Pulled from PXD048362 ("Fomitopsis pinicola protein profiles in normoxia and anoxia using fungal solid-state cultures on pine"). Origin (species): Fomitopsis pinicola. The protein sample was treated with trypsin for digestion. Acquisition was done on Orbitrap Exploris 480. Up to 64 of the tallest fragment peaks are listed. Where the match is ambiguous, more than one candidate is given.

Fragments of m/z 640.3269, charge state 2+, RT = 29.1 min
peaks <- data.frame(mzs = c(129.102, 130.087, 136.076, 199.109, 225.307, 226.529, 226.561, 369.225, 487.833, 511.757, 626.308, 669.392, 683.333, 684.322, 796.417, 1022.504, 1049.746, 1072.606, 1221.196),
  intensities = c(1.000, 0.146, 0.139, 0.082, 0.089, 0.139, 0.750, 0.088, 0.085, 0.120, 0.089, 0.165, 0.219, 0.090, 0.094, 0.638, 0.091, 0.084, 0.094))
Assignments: 369.225 -> y3, 511.757 -> y9 2+, 626.308 -> y5, 683.333 -> y6, 796.417 -> y7, 1022.504 -> y9
Leading candidate: (ac)-SKPELGPC(cam)PPR
ID confidence: 99%
Mods: acetylation on the N-terminus and carbamidomethylation on C8; Monoisotopic mass: 1278.6391 Da; Mass error: +0.1 ppm; Neutral mass: 1278.639 Da